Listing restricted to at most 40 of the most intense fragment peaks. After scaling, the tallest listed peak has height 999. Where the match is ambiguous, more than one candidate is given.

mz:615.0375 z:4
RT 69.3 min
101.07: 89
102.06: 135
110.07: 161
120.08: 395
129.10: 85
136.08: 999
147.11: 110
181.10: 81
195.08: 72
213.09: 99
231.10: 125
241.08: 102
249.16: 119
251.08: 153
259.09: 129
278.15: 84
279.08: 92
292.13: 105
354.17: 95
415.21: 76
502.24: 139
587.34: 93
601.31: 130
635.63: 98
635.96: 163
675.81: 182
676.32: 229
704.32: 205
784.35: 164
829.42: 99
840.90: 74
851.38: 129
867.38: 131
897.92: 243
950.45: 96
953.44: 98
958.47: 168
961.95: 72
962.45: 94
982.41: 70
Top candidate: EELYQNLTREQADYCVSHMK [99%]
Molecular formula: C104H161N29O36S2
Monoisotopic mass: 2456.1100 Da
Precursor mass error: +4.4 ppm
Matched intensity: 62%
Bonds covered: 13 of 19
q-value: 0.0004
Protein match: Spectrin alpha chain, non-erythrocytic 1 (Sptan1, P16546)
Residues: 2427-2446
Explained peaks: Q immonium 101.07 | a1 102.06 | H immonium 110.07 | y1-H2O 129.10 | Y immonium 136.08 | y1 147.11 | a2 231.10 | b2-H2O 241.08 | b2 259.09 | y2 278.15 | internal YQ 292.13 | b3-H2O 354.17 | y3 415.21 | y4 502.24 | y5 601.31 | y6 704.32 | y13^2 784.35 | y14^2 840.90 | y7 867.38 | y15^2 897.92 | y16-NH3^2 953.44 | y16^2 961.95 | y16^2 13C 962.45 | y8 982.41

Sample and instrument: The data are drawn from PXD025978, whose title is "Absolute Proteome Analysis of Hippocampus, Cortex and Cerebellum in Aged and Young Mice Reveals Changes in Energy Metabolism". The biological source of the sample is Mus musculus. Experimental condition: strain: C57BL/10J; extract: SDS lysate, MED FASP LysC and trypsin digest. Proteins were cut into peptides with trypsin. MS instrument: Q Exactive HF | fragmentation: HCD.